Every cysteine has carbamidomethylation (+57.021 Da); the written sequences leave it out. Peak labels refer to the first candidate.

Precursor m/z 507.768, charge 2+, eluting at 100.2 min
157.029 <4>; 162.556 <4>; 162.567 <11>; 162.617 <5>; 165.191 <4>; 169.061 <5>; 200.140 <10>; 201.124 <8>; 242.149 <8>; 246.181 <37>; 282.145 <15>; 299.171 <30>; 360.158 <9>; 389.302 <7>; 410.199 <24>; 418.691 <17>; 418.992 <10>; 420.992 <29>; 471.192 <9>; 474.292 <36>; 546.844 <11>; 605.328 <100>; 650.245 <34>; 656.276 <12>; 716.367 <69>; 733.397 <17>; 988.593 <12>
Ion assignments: 246.181 y2 | 474.292 y4 | 605.328 y5 | 733.397 y6 | 169.061 b2 | 282.145 b3 | 410.199 b4 | 656.276 b6 | 716.367 y6-NH3 | 242.149 int(LQ) | 299.171 int(GLQ) | 360.158 int(MDI)
Top hit: (-17.03)-QGLQMDIVK (0.99)
PTMs: cyclisation to pyroglutamate on the N-terminus | Theoretical neutral mass: 1013.5216 Da | Intensity explained: 67% | Bonds covered: 6 of 8 | Neutral mass: 1013.521 Da

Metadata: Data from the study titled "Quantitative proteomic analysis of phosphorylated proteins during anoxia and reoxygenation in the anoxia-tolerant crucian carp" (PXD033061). Taxonomy: Carassius carassius. The sample: material: brain; extract: phosphopeptides (TiO2 enrichment). Proteolysis was carried out with trypsin. Spectra were acquired on Q Exactive.